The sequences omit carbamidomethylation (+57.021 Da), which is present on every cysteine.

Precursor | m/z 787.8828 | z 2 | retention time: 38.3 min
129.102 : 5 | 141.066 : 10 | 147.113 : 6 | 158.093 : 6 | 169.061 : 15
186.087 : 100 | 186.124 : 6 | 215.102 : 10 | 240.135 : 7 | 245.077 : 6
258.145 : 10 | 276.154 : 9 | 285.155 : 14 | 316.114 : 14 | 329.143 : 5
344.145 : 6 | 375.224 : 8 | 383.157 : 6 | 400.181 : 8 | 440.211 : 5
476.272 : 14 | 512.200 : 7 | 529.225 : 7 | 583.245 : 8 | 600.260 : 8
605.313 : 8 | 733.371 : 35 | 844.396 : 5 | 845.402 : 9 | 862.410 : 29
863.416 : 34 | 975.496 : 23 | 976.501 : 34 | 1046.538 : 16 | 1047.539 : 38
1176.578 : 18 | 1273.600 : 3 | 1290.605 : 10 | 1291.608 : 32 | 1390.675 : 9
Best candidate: ANVDEALEGAETVEK (99%)
Chemical formula: C65H107N17O28
Monoisotopic mass: 1573.7471 Da
Error: +2.5 ppm
Explained intensity: 65%
Cleavages seen: 12 of 14
From protein: Acetyl-coenzyme A synthetase (acsA, A0A9R0P7A7)
Residues: 204-218
Measured neutral mass: 1573.751 Da
Annotated peaks:
129.102 : 5 y1-H2O+ | 141.066 : 10 unassigned | 147.113 : 6 y1+ | 158.093 : 6 a2+ | 169.061 : 15 b2-NH3+
186.087 : 100 b2+ | 186.124 : 6 unassigned | 215.102 : 10 int VD | 240.135 : 7 unassigned | 245.077 : 6 int DE
258.145 : 10 y2-H2O+ | 276.154 : 9 y2+ | 285.155 : 14 b3+ | 316.114 : 14 int DEA | 329.143 : 5 int NVD
344.145 : 6 int VDE | 375.224 : 8 y3+ | 383.157 : 6 b4-NH3+ | 400.181 : 8 b4+ | 440.211 : 5 unassigned
476.272 : 14 y4+ | 512.200 : 7 b5-NH3+ | 529.225 : 7 b5+ | 583.245 : 8 unassigned | 600.260 : 8 b6+
605.313 : 8 y5+ | 733.371 : 35 y7+ | 844.396 : 5 y8-H2O+ | 845.402 : 9 unassigned | 862.410 : 29 y8+
863.416 : 34 unassigned | 975.496 : 23 y9+ | 976.501 : 34 unassigned | 1046.538 : 16 y10+ | 1047.539 : 38 unassigned
1176.578 : 18 unassigned | 1273.600 : 3 unassigned | 1290.605 : 10 y12+ | 1291.608 : 32 unassigned | 1390.675 : 9 unassigned

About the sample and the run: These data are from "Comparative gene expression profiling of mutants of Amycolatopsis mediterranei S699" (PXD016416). The sample was prepared from Amycolatopsis mediterranei S699. Experimental condition: material: cells. Proteins were proteolysed with trypsin. Data were collected on Q Exactive.